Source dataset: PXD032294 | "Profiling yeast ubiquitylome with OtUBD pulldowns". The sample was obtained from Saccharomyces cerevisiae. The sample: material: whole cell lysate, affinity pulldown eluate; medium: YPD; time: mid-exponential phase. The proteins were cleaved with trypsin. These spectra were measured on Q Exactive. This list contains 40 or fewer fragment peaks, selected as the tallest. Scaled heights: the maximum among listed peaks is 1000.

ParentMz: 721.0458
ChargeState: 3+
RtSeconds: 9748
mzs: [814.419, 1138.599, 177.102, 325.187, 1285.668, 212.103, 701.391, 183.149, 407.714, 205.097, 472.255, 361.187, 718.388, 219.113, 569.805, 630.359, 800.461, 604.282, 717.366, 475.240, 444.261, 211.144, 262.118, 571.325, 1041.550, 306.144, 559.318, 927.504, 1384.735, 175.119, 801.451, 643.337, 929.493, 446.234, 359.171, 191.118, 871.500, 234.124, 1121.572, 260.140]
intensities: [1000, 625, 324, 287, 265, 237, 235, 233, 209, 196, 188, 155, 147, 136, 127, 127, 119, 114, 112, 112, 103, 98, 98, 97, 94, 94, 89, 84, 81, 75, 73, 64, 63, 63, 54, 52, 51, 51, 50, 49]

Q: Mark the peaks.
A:
- y1, 175.119
- y3, 475.240
- y4, 604.282
- y5, 717.366
- y6, 814.419
- y6++, 407.714
- y7, 927.504
- y8, 1041.550
- y9, 1138.599
- y9++, 569.805
- y10, 1285.668
- y10++, 643.337
- y11, 1384.735
- b2, 205.097
- b3, 306.144
- y9-NH3, 1121.572
- a2, 177.102
- int(PI-CO), 183.149
- int(PI), 211.144
- int(PN), 212.103
- int(NF-CO), 234.124
- int(NF), 262.118
- int(PIN), 325.187
- int(FPN), 359.171
- int(NFV), 361.187
- int(PINF), 472.255
- int(PINFV), 571.325
- int(PINFVF), 718.388

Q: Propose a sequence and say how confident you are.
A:
#1 GFTPINFVFPNLPLEHYR 99%

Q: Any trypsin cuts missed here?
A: Missed cleavages: none.

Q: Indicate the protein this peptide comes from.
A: Lanosterol 14-alpha demethylase CYP51 (ERG11, P10614), residues 235 to 252.